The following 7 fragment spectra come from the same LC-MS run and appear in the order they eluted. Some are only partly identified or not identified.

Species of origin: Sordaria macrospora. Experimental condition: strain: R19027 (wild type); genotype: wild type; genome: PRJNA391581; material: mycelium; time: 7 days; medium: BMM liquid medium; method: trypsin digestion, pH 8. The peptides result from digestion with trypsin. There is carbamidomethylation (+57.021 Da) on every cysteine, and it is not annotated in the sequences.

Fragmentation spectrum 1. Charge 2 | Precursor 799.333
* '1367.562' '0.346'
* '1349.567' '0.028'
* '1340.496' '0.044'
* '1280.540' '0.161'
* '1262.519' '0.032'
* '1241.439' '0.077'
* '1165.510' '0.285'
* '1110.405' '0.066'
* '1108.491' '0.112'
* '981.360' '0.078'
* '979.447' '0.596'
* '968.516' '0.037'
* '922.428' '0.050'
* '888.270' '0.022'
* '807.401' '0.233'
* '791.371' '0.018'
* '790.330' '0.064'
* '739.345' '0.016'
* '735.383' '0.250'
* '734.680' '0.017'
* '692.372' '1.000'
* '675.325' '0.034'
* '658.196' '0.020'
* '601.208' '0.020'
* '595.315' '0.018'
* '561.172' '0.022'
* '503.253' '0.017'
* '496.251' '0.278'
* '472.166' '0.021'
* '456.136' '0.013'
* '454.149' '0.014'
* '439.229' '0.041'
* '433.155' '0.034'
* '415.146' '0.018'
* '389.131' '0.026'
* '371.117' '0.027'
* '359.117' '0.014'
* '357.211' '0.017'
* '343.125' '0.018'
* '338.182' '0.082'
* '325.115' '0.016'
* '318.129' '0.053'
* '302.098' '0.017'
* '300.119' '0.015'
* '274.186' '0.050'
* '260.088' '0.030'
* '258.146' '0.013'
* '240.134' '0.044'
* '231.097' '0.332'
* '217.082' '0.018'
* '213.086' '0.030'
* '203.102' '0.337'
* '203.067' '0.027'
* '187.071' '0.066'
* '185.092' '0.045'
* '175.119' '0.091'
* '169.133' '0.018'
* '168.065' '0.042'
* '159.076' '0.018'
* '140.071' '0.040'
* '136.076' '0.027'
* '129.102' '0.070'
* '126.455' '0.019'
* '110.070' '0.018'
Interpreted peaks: 136.076: immonium Y | 159.076: internal-GT | 175.119: y1 | 187.071: internal-GE | 203.067: internal-SN[+0.9840] | 203.102: a2 | 213.086: b2-H2O | 217.082: internal-ES | 231.097: b2 | 240.134: internal-VGT-H2O | 258.146: internal-VGT | 260.088: internal-SN[+0.9840]G | 300.119: b3-H2O | 302.098: internal-N[+0.9840]GE | 318.129: b3 | 338.182: y2 | 359.117: internal-N[+0.9840]GEG | 389.131: internal-ESN[+0.9840]G | 415.146: b4-H2O | 433.155: b4 | 439.229: y3 | 472.166: b5-H2O | 496.251: y4 | 595.315: y5 | 601.208: b6-H2O | 692.372: y6 | 790.330: parent-H2O^2 | 807.401: y7 | 922.428: y8 | 979.447: y9 | 1108.491: y10 | 1165.510: y11 | 1262.519: y12-H2O | 1280.540: y12 | 1349.567: y13-H2O | 1367.562: y13
Potential peptides:
1. TESN[+0.9840]GEGDDPVGTYR [99%]

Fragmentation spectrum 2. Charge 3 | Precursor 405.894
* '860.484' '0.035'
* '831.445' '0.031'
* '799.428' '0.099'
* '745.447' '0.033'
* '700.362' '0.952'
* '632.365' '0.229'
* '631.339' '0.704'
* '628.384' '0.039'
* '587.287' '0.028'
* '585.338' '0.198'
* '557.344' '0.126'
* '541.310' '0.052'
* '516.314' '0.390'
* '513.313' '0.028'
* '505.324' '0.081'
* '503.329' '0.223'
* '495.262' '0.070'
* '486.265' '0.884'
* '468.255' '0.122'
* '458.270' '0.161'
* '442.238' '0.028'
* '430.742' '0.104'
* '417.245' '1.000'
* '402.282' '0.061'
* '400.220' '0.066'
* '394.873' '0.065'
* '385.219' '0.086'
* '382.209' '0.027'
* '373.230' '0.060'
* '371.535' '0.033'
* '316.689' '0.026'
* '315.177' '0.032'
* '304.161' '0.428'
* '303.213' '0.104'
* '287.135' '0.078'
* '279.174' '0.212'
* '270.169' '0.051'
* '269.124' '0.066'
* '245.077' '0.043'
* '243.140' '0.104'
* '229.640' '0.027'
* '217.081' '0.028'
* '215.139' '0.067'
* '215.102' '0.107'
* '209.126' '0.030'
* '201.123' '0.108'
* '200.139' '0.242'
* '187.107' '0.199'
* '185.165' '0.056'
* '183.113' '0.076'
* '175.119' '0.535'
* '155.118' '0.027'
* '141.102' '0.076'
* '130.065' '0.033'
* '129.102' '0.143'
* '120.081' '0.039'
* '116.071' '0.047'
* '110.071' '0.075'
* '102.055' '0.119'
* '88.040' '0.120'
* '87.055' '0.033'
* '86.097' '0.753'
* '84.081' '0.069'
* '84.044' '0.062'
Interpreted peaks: 84.044: immonium E-H2O | 86.097: immonium L/I | 88.040: immonium D | 102.055: immonium E | 175.119: y1 | 183.113: internal-TV-H2O | 187.107: internal-VD-CO | 201.123: internal-TV | 209.126: y3^2 | 215.102: internal-VD | 217.081: internal-DT | 287.135: y2-NH3 | 304.161: y2 | 385.219: b3 | 400.220: b7^2 | 417.245: y3 | 458.270: a4 | 468.255: b4-H2O | 486.265: b4 | 516.314: y4 | 557.344: a5 | 585.338: b5 | 631.339: y5 | 700.362: b6 | 799.428: b7
Potential peptides:
1. LRDTVDVIER [99%]

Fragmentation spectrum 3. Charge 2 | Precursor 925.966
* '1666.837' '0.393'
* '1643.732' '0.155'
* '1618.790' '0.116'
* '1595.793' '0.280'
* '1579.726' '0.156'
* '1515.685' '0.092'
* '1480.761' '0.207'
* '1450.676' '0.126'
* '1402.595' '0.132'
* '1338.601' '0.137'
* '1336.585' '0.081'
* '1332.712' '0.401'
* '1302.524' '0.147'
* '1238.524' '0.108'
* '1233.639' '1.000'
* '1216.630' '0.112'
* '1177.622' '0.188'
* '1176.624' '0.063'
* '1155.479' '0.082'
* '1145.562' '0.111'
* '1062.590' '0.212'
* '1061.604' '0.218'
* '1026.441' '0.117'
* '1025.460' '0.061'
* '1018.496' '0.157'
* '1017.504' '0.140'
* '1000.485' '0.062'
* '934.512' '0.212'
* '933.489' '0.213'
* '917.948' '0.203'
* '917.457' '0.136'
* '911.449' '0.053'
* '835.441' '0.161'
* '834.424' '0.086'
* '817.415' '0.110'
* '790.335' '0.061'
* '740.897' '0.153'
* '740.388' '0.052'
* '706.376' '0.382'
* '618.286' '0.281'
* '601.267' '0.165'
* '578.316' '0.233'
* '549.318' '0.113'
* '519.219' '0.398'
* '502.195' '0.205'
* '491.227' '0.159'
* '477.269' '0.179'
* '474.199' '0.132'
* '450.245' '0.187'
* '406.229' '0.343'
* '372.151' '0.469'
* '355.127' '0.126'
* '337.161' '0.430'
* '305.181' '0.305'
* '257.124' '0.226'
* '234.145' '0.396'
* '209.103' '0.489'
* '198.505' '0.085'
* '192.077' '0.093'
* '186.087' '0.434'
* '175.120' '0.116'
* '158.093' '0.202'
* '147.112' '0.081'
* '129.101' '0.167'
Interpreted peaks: 129.101: y1-H2O | 147.112: y1 | 158.093: a2 | 186.087: b2 | 234.145: y2 | 257.124: b3 | 305.181: y3 | 355.127: b4-NH3 | 372.151: b4 | 406.229: y4 | 477.269: y5 | 491.227: a5 | 502.195: b5-NH3 | 519.219: b5 | 578.316: y6 | 601.267: b6-NH3 | 618.286: b6 | 706.376: y8 | 740.388: y15^2 | 790.335: b8 | 817.415: y9-NH3 | 834.424: y9 | 917.457: parent-NH3^2 | 933.489: y10 | 1000.485: b10-NH3 | 1017.504: b10 | 1061.604: y11 | 1145.562: b11 | 1176.624: y12 | 1216.630: y13-NH3 | 1233.639: y13 | 1332.712: y14
Potential peptides:
1. NAAN[+0.9840]FVGDKVQGATATASK [99%]

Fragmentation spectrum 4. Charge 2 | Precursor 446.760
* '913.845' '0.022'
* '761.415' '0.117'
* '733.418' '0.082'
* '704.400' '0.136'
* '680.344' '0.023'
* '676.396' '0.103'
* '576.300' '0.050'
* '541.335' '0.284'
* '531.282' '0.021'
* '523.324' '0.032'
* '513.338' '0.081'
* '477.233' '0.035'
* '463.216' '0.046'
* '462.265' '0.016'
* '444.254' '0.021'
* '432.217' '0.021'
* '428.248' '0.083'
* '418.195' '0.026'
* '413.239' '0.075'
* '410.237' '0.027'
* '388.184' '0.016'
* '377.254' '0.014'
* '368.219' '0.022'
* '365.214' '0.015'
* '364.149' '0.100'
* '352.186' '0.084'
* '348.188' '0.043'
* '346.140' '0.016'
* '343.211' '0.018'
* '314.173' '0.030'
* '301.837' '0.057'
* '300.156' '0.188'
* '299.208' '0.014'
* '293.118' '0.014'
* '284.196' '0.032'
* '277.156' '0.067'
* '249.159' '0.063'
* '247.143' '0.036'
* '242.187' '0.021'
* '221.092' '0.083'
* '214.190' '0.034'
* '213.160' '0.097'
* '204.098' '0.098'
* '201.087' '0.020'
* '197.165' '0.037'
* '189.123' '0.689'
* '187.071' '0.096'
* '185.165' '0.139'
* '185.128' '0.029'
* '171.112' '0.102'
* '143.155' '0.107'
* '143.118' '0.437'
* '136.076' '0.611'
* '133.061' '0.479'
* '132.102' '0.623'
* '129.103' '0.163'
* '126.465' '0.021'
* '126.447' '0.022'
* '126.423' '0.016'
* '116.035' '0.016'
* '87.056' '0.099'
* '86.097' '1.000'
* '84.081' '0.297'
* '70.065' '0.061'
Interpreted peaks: 84.081: immonium K-NH3 | 86.097: immonium L/I | 132.102: y1 | 136.076: immonium Y | 171.112: y2-H2O | 187.071: internal-GE | 189.123: y2 | 214.190: a2 | 221.092: internal-YG | 242.187: b2 | 249.159: internal-LY-CO | 277.156: internal-LY | 299.208: b3 | 300.156: internal-LGE | 352.186: y3 | 410.237: b4-H2O | 413.239: internal-LGEL | 428.248: b4 | 463.216: internal-GELY | 513.338: a5 | 523.324: b5-H2O | 541.335: b5 | 576.300: y5-H2O | 704.400: b6 | 761.415: b7
Potential peptides:
1. KLGELYGL [99%]

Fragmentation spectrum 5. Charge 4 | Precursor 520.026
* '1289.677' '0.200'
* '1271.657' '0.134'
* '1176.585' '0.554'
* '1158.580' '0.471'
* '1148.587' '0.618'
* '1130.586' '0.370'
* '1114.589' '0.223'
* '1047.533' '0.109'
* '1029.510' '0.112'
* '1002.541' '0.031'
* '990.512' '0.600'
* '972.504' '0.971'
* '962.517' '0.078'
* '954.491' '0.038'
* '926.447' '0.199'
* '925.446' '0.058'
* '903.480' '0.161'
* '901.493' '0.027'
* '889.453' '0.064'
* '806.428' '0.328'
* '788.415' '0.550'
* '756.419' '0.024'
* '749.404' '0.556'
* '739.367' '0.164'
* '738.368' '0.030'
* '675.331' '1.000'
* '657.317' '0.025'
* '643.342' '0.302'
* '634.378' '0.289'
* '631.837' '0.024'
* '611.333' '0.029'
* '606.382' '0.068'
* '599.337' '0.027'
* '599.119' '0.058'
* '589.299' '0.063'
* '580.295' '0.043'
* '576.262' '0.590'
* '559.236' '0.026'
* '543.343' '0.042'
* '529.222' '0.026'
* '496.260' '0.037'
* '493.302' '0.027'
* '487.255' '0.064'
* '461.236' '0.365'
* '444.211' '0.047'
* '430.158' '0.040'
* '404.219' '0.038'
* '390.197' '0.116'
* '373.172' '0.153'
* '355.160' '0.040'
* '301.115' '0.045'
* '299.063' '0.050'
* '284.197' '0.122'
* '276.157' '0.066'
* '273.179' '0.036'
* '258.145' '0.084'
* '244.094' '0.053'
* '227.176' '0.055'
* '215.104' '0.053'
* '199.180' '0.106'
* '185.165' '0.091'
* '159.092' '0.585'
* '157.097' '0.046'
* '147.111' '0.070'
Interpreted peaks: 147.111: y1 | 159.092: immonium W | 199.180: internal-LI-CO | 215.104: internal-VD | 227.176: internal-LI | 244.094: internal-NE | 258.145: y2-H2O | 276.157: y2 | 301.115: internal-DAN | 373.172: y3-NH3 | 390.197: y3 | 430.158: internal-DANE | 444.211: y4-NH3 | 461.236: y4 | 559.236: y5-NH3 | 576.262: y5 | 606.382: a5 | 634.378: b5 | 657.317: y6-H2O | 675.331: y6 | 749.404: b6 | 788.415: y7 | 806.428: b7 | 901.493: y8 | 903.480: b8 | 962.517: a9 | 972.504: b9-H2O | 990.512: b9 | 1158.580: b10-H2O | 1176.585: b10 | 1271.657: y11 | 1289.677: b11
Potential peptides:
1. RLNHIN[+0.9840]GPSWLIVDANEK [98%]

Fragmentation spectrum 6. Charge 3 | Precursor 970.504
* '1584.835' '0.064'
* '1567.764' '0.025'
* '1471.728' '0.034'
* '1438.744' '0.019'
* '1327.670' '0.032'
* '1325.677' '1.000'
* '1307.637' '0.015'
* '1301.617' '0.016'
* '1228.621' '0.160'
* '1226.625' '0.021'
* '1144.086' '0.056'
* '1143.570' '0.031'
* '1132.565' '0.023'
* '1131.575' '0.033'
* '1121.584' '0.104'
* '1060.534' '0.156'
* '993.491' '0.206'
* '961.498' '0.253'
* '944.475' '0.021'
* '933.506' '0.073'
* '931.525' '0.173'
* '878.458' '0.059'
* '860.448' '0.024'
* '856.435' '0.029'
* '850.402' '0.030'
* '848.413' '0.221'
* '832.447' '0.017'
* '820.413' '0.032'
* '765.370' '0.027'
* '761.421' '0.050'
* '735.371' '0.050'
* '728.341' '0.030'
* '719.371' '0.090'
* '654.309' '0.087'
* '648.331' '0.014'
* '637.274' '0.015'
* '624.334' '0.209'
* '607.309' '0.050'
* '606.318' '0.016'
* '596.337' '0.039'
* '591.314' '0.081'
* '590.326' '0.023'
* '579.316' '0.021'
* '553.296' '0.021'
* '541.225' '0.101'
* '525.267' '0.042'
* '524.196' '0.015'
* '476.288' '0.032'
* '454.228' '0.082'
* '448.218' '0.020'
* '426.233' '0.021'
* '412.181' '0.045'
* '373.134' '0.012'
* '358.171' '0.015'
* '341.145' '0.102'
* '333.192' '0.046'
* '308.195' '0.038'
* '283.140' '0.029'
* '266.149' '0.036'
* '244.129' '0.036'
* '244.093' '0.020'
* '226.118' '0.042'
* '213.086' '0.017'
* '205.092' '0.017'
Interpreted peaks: 213.086: internal-PD | 244.093: internal-DQ | 244.129: internal-DK | 266.149: internal-PPA | 283.140: internal-PAN | 308.195: internal-LPP | 333.192: y2 | 341.145: internal-PDQ | 373.134: internal-NEE | 412.181: internal-APDQ | 448.218: y3 | 454.228: internal-PDQL | 476.288: internal-PPLPA | 541.225: internal-PANEE | 590.326: internal-PPLPAN | 591.314: internal-PPAPID | 596.337: a6 | 606.318: b6-H2O | 607.309: b6-NH3 | 624.334: b6 | 648.331: y5 | 654.309: internal-PANEEL | 735.371: y6 | 850.402: y7 | 931.525: b9 | 1060.534: y9 | 1131.575: y10 | 1143.570: y21^2 | 1228.621: y11 | 1307.637: y12-H2O | 1325.677: y12 | 1438.744: y13 | 1471.728: b14 | 1584.835: b15
Potential peptides:
1. VAPDQLPPLPANEELPPAPIDSSIDKW [90%]

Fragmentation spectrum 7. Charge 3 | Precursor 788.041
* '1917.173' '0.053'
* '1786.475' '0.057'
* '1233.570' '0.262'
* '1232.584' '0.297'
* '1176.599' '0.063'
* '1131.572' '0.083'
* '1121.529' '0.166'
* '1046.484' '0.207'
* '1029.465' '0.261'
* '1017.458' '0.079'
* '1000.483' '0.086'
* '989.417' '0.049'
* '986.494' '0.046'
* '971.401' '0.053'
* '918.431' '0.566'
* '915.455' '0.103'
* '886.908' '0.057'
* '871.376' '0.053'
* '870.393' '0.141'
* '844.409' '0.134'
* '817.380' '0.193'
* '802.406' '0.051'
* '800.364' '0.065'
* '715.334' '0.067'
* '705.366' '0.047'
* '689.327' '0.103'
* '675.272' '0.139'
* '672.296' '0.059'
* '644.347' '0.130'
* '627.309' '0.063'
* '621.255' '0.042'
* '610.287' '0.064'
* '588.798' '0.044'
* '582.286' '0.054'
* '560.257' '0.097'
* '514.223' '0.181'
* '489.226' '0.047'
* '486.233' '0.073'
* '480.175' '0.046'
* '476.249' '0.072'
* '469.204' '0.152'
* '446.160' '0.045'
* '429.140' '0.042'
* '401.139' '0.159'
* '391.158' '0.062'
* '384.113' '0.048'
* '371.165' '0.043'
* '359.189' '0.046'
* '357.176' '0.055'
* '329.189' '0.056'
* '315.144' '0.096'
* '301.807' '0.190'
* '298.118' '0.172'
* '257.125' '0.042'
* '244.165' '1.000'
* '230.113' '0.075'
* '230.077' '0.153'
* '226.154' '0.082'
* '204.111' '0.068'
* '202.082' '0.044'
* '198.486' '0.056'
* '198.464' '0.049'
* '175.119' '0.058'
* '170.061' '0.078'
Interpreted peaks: 202.082: a2 | 226.154: y2-H2O | 230.077: b2 | 230.113: internal-QT | 244.165: y2 | 257.125: internal-QQ | 315.144: internal-WQ | 357.176: internal-LQD | 359.189: y3 | 384.113: b4-NH3 | 391.158: internal-QDF | 401.139: b4 | 486.233: a5 | 514.223: b5 | 610.287: b6-NH3 | 627.309: b6 | 672.296: y5-NH3 | 689.327: y5 | 800.364: y6-NH3 | 817.380: y6 | 870.393: b8 | 918.431: y7 | 1017.458: b9 | 1029.465: y8-NH3 | 1046.484: y8 | 1232.584: y9
Potential peptides:
1. NDGNLLQDFIWQTQQW[+15.9949]DPK [75%]